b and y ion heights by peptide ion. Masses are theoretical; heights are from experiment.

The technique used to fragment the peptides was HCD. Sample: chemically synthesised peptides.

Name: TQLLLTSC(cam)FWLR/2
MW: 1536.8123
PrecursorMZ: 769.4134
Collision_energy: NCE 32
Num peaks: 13
175.1190 152 y1
230.1135 999 b2
343.1976 581 b3
456.2816 132 b4
474.2823 46 y3
621.3508 43 y4
781.3814 89 y5
868.4134 230 y6
969.4611 636 y7
1064.5444 75 b9
1082.5452 651 y8
1195.6293 545 y9
1308.7133 347 y10

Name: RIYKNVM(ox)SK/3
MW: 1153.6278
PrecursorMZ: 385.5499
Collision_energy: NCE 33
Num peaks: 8
147.1128 999 y1
234.1448 412 y2
270.1924 267 b2
381.1802 382 y3
433.2558 252 b3
480.2487 157 y4
504.7684 148 b8++
561.3508 141 b4

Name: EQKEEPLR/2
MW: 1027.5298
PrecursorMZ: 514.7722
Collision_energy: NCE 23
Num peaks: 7
175.1190 295 y1
258.1085 277 b2
385.2558 272 y3
386.2216 317 y6++
450.2509 868 y7++
643.3409 999 y5
771.4359 623 y6

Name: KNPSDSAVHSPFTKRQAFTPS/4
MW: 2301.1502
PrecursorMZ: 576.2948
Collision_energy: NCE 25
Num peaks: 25
106.0499 13 y1
203.1026 929 y2
243.1452 57 b2
304.1503 50 y3
468.7303 68 b9++
501.9283 18 y13+++
512.2463 93 b10++
542.2569 38 b5
587.6408 35 y16+++
594.3078 5 b16+++
617.9869 11 b17+++
629.2889 8 b6
634.3069 13 b12++
640.3433 24 y11++
667.0096 95 b18+++
683.8593 36 y12++
687.3447 123 y19+++
700.3260 53 b7
700.6922 999 b19+++
725.3590 46 y20+++
752.3888 49 y13++
799.3945 31 b8
880.9576 10 y16++
936.4534 13 b9
1023.4854 8 b10

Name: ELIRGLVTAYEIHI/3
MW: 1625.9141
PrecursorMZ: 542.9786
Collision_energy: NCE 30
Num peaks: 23
132.1019 91 y1
243.1339 53 b2
269.1608 839 y2
337.6790 175 y5++
341.7159 60 b6++
373.1976 57 y6++
382.2449 357 y3
391.2502 26 b7++
423.7214 58 y7++
441.7740 50 b8++
511.2875 335 y4
569.3406 48 b5
674.3508 999 y5
682.4246 503 b6
692.9010 200 y12++
745.3879 498 y6
749.4431 29 y13++
781.4930 499 b7
846.4356 499 y7
882.5407 130 b8
945.5040 63 y8
953.5778 137 b9
1116.6411 38 b10

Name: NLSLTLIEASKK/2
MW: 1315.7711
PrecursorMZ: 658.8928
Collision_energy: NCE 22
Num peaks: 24
147.1128 95 y1
228.1343 902 b2
275.2078 33 y2
315.1663 199 b3
362.2398 76 y3
428.2504 46 b4
433.2769 113 y4
445.2713 10 y8++
501.8133 38 y9++
529.2980 122 b5
545.3293 745 y10++
562.3195 183 y5
601.8714 214 y11++
642.3821 114 b6
675.4036 376 y6
755.4662 55 b7
788.4876 241 y7
884.5088 32 b8
889.5353 528 y8
955.5459 23 b9
1002.6194 326 y9
1042.5779 24 b10
1089.6514 999 y10
1170.6729 29 b11

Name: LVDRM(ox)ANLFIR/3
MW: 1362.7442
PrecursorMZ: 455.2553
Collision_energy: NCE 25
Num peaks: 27
175.1190 31 y1
213.1598 103 b2
218.1394 13 y3++
242.6475 3 b4++
274.6814 10 y4++
288.2030 67 y2
316.1653 15 b5++
328.1867 5 b3
331.7029 2 y5++
351.6838 14 b6++
408.7053 51 b7++
435.2714 233 y3
440.7391 2 y7++
465.2473 29 b8++
484.2878 4 b4
518.7897 74 y8++
548.3555 131 y4
576.3032 999 y9++
625.8373 483 y10++
631.3232 19 b5
662.3984 52 y5
702.3604 24 b6
733.4355 12 y6
816.4033 74 b7
880.4709 4 y7
929.4873 13 b8
1076.5558 3 b9

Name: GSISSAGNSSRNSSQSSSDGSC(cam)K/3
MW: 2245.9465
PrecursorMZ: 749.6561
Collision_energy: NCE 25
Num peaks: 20
145.0608 40 b2
258.1448 90 b3
345.1768 156 b4
451.1969 85 y4
503.2460 54 b6
566.2239 40 y5
603.2789 45 b13++
646.7949 44 b14++
653.2559 60 y6
674.3104 33 b8
740.2880 71 y7
743.8130 67 y14++
787.3290 88 y15++
827.3199 195 y8
844.3505 157 y16++
872.8612 822 y17++
908.3798 569 y18++
951.8958 957 y19++
995.4117 999 y20++
1042.4105 51 y10

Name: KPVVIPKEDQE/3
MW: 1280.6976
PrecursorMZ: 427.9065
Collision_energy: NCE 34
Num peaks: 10
148.0604 195 y1
226.1550 221 b2
325.2234 205 b3
373.1718 52 y6++
424.2918 999 b4
503.8002 30 b9++
537.3759 166 b5
634.4286 14 b6
648.2835 17 y5
745.3363 73 y6

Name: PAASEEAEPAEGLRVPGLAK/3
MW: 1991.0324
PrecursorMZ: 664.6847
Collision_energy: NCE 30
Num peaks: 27
147.1128 275 y1
169.0972 999 b2
218.1499 168 y2
240.1343 503 b3
327.1663 156 b4
331.2340 27 y3
455.7953 91 y9++
456.2089 103 b5
485.3082 203 y5
585.2515 134 b6
604.3615 786 y12++
656.2886 110 b7
668.8828 202 y13++
704.4014 390 y14++
754.3730 37 b15++
768.9227 375 y15++
785.3312 149 b8
833.4440 334 y16++
876.9600 617 y17++
887.9521 55 b18++
910.5833 100 y9
912.4785 826 y18++
923.4707 49 b19++
947.9971 493 y19++
1039.6259 48 y10
1207.7157 437 y12
1407.7954 42 y14